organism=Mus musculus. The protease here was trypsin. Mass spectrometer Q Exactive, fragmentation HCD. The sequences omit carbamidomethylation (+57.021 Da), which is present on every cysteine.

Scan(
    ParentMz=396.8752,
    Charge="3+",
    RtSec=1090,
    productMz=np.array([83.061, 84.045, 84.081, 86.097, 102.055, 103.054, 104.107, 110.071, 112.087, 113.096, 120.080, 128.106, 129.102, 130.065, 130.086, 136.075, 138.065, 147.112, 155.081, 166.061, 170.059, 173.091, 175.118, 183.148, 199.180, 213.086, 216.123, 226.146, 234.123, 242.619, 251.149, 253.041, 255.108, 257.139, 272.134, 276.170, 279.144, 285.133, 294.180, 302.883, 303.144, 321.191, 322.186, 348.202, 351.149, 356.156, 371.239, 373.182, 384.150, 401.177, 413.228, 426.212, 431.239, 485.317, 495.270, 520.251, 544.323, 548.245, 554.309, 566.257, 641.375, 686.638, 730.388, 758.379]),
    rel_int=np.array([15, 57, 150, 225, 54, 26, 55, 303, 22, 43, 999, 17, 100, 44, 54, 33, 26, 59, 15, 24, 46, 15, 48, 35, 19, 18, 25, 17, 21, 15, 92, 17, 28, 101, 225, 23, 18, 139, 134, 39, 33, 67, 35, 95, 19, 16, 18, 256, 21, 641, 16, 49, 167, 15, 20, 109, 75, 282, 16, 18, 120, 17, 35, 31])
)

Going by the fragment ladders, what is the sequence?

The precursor ion at m/z 396.8752 carries charge 3+, so its neutral mass is 1187.604 Da.

With water plus a proton (19.018) as the starting point, the y ladder from the C-terminus reads:
y1 147.112: +128.094 = K
y2 294.180: +147.068 = F
y3 431.239: +137.059 = H
y4 544.323: +113.084 = L/I
y5 641.375: +97.052 = P
Remainder from the last y ion to MH+: 547.24 = an unread stretch

b ladder from the N-terminus, baseline proton = 1.007:
b2 272.134: +271.127 = a gap that may be D + R (this step gives no order)
b3 401.177: +129.043 = E
b4 548.245: +147.068 = F
b6 758.379: +210.134 = a gap that may be L/I + P (this step gives no order)
Last b -> MH+ - H2O (whole peptide): 412.22 = an unread stretch

These steps get as far as <271.127>EFPLHFK, leaving the gaps open. L = Leu or Ile.

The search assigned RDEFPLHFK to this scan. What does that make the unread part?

271.127 Da is RD, whose residues add up to 271.128.
Total: 1187.609 Da calculated, 1187.604 Da from the precursor.

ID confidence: 99%
Assigned peaks: 147.112 y1 +K, 294.180 y2 +F, 431.239 y3 +H, 216.123 y3(2+), 544.323 y4 +L, 641.375 y5 +P, 321.191 y5(2+), 272.134 b2 +RD, 401.177 b3 +E, 548.245 b4 +F, 758.379 b6 +PL, 129.102 y1-H2O, 130.086 y1-NH3, 276.170 y2-H2O, 413.228 y3-H2O, 255.108 b2-NH3, 384.150 b3-NH3, 373.182 a3, 520.251 a4, 730.388 a6, 251.149 internal LH, 257.139 internal HF-CO, 285.133 internal HF, 348.202 internal PLH, 495.270 internal FPLH, 84.045 Imm-E-H2O, 84.081 Imm-K-NH3, 86.097 Imm-L/I, 102.055 Imm-E, 110.071 Imm-H, 112.087 Imm-R-NH3, 120.080 Imm-F